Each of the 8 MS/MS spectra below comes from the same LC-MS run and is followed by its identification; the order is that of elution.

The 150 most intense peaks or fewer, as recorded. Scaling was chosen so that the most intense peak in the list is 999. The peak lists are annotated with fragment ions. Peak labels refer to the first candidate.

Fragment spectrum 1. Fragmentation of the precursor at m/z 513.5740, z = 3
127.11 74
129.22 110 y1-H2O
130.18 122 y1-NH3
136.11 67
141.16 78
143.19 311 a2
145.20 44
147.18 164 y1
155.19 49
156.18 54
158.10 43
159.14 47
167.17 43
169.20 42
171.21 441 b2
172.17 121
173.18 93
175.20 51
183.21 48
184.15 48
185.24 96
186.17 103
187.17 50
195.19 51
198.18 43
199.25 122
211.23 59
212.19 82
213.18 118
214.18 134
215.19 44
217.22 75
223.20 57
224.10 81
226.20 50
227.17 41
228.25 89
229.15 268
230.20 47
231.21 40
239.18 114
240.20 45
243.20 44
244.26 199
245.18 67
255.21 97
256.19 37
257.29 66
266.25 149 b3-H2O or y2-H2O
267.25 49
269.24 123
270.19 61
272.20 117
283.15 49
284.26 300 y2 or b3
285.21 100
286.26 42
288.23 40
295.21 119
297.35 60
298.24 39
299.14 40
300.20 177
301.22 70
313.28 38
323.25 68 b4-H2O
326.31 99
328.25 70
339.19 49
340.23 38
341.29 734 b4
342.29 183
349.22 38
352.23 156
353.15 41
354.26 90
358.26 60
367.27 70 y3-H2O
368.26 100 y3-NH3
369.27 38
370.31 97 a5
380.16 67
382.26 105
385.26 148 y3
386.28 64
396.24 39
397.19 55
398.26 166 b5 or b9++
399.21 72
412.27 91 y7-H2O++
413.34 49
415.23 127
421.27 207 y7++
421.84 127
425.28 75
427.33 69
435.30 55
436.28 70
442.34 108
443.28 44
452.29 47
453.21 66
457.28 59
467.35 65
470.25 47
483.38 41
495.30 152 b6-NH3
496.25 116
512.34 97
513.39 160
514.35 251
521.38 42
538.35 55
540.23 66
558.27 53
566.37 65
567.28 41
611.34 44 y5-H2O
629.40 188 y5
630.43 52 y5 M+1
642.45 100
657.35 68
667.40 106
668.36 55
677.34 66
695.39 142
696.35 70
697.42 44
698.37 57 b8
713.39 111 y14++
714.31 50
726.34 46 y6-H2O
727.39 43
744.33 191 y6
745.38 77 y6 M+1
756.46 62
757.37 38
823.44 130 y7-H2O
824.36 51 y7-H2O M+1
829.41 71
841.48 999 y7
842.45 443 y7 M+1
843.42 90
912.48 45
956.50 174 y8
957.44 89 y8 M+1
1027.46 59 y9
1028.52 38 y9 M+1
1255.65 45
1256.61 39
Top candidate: LGIGGNADPDDETHK - 99%
Modified residues: none
Protein: Chitinase-like protein EN03 isoform X1 (LOC413324, A0A7M7IRR6)
Taxon: Apis mellifera

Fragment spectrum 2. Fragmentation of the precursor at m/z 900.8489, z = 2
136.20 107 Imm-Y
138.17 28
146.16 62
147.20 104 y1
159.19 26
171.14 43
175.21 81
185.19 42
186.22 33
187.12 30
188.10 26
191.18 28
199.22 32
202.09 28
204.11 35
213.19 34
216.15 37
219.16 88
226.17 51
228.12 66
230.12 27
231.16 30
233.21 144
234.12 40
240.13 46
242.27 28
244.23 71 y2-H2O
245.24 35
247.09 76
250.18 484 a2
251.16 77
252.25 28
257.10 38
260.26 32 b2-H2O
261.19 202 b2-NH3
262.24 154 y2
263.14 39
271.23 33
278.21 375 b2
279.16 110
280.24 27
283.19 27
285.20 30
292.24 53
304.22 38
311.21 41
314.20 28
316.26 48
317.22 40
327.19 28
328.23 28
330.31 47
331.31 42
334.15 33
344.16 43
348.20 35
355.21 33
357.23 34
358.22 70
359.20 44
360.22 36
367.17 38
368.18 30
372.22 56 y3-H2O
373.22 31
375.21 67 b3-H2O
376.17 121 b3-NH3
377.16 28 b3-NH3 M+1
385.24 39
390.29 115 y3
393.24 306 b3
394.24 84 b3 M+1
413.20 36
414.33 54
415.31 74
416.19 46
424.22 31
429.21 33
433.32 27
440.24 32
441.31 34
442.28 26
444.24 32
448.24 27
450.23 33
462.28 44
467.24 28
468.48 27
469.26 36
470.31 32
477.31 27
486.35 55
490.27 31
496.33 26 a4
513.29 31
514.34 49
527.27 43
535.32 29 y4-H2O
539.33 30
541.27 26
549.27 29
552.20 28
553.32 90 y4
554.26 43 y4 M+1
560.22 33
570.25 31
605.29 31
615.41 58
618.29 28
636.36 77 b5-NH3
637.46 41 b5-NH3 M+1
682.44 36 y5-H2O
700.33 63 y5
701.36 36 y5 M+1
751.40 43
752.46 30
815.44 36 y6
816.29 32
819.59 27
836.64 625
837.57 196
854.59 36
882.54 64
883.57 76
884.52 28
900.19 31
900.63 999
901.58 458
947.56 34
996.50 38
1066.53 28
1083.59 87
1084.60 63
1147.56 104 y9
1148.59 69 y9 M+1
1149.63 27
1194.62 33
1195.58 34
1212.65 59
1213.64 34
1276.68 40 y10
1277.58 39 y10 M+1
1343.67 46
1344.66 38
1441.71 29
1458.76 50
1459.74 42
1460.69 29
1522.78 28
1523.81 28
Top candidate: NYDMESNMDM[Oxidation]YKDK as its M+1 isotope - 98%
Modified residues: oxidation on M10
Protein: Hexamerin 70c (Hex70c, A0A8U1C2Y4)
Taxon: Apis mellifera

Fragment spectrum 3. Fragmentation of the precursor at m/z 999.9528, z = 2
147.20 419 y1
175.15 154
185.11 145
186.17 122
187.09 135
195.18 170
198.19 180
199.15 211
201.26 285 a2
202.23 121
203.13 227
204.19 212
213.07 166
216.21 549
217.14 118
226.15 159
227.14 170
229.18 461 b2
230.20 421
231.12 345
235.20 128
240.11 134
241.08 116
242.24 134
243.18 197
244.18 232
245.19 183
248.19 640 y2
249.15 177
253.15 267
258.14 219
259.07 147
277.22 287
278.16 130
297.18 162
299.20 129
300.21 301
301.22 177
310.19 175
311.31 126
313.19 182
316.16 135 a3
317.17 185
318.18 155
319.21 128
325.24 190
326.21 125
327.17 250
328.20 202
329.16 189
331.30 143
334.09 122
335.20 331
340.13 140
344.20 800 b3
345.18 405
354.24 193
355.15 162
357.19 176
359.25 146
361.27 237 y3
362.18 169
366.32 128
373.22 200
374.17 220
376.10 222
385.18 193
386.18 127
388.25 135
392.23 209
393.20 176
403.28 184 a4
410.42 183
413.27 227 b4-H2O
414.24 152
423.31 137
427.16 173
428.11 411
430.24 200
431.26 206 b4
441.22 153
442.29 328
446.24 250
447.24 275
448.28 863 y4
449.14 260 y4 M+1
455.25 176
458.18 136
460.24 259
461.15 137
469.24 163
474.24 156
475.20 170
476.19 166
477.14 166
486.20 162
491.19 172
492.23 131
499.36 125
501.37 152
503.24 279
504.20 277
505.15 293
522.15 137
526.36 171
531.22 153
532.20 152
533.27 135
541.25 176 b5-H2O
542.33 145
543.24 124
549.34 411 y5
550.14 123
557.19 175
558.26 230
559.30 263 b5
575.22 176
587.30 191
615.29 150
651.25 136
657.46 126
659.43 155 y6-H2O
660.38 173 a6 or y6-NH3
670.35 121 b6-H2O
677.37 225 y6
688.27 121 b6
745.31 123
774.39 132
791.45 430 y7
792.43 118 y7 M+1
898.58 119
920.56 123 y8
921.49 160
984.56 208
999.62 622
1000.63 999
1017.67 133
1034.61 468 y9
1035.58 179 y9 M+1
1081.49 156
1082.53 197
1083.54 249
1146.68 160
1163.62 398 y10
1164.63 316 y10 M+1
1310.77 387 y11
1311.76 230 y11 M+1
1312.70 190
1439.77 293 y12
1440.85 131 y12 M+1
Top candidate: IDDSQEFENENQTSITK as its M+1 isotope - 99%
Modified residues: none
Protein: Zinc finger CCHC domain-containing protein 4 (102653759, A0A7M7LQJ1)
Taxon: Apis mellifera

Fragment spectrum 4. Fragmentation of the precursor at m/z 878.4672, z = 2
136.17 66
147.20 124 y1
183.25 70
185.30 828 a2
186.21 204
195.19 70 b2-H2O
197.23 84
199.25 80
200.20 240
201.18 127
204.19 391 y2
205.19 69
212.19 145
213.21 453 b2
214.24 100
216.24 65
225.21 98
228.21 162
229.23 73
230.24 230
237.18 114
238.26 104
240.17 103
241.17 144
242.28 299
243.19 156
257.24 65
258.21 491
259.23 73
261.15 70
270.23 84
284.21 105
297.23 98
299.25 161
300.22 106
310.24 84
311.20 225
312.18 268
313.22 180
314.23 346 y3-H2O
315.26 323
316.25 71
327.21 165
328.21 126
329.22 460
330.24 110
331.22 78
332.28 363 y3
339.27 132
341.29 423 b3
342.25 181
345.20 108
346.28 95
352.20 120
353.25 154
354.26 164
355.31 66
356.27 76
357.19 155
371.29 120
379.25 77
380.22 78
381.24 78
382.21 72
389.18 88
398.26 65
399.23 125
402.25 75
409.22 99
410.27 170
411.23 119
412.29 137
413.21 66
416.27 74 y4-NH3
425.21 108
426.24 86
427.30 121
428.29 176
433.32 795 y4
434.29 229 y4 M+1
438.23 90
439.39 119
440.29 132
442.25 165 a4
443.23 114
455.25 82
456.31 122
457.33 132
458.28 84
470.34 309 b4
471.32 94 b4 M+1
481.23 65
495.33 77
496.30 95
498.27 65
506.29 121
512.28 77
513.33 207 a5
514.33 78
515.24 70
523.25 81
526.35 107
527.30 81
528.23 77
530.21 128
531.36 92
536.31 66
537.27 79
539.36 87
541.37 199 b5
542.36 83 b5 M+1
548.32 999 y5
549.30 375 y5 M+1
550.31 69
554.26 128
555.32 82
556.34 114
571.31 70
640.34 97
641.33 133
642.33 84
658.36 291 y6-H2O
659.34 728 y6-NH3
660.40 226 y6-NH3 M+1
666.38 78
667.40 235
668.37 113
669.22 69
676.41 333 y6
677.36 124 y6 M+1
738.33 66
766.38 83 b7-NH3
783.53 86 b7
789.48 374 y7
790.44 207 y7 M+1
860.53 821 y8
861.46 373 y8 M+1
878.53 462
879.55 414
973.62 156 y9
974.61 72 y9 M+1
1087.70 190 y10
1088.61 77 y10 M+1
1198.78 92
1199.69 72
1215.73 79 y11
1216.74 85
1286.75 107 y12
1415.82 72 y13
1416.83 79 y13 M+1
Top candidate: VIQEAQNIAIQN[Deamidated]TQGK - 95%
Modified residues: deamidation on N12
Protein: Hexamerin 110 (Hex110, A0A7M6UMR7)
Taxon: Apis mellifera

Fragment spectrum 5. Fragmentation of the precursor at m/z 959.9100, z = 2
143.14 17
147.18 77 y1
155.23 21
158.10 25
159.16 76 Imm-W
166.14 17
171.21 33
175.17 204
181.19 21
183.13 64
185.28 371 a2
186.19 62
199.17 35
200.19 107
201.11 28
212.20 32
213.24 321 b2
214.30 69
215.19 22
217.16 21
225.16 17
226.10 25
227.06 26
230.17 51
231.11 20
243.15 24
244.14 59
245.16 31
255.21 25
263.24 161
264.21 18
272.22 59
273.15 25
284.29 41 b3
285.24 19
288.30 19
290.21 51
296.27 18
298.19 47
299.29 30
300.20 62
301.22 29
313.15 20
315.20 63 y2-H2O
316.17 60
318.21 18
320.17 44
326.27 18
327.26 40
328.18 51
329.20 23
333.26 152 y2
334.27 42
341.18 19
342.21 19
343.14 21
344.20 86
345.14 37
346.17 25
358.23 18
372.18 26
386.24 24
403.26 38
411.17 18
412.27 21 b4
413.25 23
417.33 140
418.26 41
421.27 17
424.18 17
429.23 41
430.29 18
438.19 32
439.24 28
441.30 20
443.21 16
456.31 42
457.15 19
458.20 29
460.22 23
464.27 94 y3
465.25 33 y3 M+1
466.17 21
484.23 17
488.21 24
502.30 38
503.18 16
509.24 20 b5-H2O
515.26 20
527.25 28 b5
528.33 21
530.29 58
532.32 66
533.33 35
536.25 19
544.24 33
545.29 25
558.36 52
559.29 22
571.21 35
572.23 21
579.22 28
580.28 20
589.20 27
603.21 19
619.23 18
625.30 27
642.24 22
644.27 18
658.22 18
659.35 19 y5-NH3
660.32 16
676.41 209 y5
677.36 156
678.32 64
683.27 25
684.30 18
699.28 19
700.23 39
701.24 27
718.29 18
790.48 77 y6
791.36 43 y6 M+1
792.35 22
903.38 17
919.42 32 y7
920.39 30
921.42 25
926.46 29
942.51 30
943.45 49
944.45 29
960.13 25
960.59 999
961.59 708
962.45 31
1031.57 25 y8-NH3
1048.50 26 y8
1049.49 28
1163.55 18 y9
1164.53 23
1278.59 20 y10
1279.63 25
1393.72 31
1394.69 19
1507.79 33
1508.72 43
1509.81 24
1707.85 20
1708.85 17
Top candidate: LVAQDNDDEENPDMWK - 99%
Modified residues: none
Protein: Vesicle-associated membrane protein-associated protein B (409934, A0A7M7R435)
Taxon: Apis mellifera

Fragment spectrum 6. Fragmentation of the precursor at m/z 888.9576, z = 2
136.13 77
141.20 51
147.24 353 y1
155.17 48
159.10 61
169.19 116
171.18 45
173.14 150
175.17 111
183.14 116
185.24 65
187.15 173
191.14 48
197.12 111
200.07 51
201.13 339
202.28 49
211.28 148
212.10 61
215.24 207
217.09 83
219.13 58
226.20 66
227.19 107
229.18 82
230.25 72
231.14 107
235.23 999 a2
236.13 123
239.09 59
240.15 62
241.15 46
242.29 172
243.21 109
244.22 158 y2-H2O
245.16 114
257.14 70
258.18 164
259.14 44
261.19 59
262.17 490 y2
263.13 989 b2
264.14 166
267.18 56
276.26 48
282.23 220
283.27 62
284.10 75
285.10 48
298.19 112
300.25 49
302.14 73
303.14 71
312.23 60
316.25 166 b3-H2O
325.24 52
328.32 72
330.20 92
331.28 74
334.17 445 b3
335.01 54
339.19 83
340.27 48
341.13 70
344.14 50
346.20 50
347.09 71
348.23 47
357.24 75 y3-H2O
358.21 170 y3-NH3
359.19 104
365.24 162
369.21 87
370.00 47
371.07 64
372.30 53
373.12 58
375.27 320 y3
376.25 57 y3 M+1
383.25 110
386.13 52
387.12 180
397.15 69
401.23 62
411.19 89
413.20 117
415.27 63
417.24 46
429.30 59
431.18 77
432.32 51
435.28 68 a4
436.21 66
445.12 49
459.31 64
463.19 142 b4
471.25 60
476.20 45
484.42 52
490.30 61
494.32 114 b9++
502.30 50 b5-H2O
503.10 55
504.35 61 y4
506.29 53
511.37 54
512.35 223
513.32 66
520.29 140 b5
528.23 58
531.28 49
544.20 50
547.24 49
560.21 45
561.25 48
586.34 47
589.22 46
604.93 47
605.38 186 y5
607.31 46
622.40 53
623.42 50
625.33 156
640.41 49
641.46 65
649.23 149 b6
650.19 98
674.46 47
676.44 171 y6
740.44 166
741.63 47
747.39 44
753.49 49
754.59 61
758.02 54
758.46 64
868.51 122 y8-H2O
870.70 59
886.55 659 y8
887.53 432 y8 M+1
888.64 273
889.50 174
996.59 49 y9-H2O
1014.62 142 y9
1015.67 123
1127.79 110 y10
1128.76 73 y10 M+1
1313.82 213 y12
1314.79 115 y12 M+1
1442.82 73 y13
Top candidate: DFAEGELKPLATEIDK as its M+1 isotope - 99%
Modified residues: none
Protein: Short-chain specific acyl-CoA dehydrogenase, mitochondrial (LOC411697, A0A7M7RA61)
Taxon: Apis mellifera

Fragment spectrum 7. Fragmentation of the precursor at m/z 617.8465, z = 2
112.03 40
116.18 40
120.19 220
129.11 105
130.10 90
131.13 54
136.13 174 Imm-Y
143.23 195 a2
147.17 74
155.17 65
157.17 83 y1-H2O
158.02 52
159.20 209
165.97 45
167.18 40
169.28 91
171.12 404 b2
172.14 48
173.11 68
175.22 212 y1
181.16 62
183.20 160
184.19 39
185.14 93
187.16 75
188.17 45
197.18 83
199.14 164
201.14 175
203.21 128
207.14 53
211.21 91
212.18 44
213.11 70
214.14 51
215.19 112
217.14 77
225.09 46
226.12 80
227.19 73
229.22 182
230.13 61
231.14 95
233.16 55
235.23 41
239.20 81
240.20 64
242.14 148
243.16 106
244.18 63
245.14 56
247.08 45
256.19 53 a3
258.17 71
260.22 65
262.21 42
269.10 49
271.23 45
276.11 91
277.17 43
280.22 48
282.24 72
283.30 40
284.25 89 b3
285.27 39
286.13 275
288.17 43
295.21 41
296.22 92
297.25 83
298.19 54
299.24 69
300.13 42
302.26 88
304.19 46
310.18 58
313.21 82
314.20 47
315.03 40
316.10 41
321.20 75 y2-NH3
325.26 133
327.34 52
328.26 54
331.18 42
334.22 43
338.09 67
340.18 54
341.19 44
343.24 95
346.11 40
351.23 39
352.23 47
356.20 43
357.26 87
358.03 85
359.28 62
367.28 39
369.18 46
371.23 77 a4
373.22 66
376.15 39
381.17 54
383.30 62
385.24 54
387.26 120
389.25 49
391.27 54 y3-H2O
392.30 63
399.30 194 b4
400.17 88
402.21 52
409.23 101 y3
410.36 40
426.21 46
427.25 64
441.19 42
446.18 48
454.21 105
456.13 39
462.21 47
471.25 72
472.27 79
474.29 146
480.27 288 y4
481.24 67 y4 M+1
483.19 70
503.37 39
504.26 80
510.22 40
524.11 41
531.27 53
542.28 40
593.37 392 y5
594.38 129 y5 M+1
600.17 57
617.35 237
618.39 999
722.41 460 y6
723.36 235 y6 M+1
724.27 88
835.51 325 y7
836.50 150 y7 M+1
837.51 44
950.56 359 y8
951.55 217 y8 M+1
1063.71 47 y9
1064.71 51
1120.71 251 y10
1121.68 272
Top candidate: IGLDLEIAAYR as its M+1 isotope - 99%
Modified residues: none
Protein: Lamin-C isoform X1 (LOC413222, A0A7M7IPV2)
Taxon: Apis mellifera

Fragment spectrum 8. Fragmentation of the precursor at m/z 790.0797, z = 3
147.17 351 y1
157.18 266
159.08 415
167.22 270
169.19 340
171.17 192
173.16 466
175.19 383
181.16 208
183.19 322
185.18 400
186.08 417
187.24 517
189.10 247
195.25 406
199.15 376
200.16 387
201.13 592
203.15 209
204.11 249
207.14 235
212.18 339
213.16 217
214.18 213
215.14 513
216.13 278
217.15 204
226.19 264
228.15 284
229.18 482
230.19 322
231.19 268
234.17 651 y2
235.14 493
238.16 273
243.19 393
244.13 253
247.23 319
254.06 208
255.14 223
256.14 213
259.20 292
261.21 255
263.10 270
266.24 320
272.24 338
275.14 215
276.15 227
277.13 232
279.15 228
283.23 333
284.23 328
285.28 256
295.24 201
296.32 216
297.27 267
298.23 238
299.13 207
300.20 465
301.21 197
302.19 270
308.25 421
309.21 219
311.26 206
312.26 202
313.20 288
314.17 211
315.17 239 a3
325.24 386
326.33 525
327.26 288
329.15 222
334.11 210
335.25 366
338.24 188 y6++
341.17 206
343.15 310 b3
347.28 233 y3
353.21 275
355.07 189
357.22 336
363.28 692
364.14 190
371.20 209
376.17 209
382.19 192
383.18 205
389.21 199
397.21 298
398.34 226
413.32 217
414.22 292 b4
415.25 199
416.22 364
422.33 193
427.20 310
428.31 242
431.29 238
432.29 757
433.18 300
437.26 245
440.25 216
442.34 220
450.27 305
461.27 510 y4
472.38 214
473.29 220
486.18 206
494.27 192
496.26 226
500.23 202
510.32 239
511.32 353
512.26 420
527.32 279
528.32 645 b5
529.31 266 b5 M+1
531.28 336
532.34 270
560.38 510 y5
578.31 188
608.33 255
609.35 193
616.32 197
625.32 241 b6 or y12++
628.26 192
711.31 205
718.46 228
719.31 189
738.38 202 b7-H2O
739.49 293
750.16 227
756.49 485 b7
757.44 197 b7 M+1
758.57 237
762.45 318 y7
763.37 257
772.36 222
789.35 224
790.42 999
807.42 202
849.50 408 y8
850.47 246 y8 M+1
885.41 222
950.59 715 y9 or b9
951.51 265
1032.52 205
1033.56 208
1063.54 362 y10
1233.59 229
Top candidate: QTLANPMPPPASVLTSSDVNISK as its M+1 isotope - 99%
Modified residues: none
Protein: LEM domain-containing protein 2 (LOC724620, A0A7M7L9C2)
Taxon: Apis mellifera

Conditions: The sample was sourced from Apis mellifera. Sample conditions: material: hemocytes; extract: cell-surface tryptic shaving peptides. Proteins were subjected to digestion with trypsin. Acquired on Orbitrap Exploris 240 with HCD. Expect fragment mass errors of up to 0.5 m/z.